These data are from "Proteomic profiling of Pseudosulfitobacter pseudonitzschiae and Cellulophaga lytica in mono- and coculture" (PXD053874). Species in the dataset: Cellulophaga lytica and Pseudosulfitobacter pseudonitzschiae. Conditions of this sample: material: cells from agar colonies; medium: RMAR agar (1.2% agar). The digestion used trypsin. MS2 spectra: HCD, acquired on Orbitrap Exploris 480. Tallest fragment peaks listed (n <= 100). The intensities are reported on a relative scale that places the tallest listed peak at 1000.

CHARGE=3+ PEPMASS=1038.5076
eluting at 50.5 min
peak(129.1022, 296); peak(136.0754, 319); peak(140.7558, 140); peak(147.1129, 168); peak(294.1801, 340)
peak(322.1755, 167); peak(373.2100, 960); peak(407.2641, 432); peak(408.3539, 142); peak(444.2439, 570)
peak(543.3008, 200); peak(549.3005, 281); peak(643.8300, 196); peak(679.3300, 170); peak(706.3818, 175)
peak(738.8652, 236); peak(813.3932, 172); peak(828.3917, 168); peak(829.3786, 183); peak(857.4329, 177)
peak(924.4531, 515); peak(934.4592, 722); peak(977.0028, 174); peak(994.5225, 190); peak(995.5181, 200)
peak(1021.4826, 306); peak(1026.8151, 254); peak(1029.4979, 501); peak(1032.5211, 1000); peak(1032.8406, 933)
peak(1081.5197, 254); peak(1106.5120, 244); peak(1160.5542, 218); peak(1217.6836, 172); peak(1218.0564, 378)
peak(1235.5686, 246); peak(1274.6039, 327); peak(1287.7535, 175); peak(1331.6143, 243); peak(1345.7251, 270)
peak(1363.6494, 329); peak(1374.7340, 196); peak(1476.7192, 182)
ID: QPLLNIDAFYEAFDIKEGDPMYVAPEK (prob. 90%)
Formula: C144H213N31O44S
Precursor error: -3.0 ppm
Share of listed intensity explained: 64%
Bond coverage: 13 of 26
Termini: one end was not made by the enzyme
Matched peaks:
147.1129,y1 +K
373.2100,y3 +PE
444.2439,y4 +A
706.3818,y6 +YV
934.4592,y8 +PM
1106.5120,y10 +GD
1235.5686,y11 +E
1363.6494,y12 +K
1476.7192,y13 +I
738.8652,y13^2+
1160.5542,y20^2+
1218.0564,y21^2+ +D
1274.6039,y22^2+ +I
1331.6143,y23^2+ +N
129.1022,y1-H2O
322.1755,b3-NH3
549.3005,b5-NH3
994.5225,b9-H2O
995.5181,b9-NH3
1081.5197,b19-H2O^2+
1032.5211,p-H2O^3+
1032.8406,p-NH3^3+
136.0754,Y immonium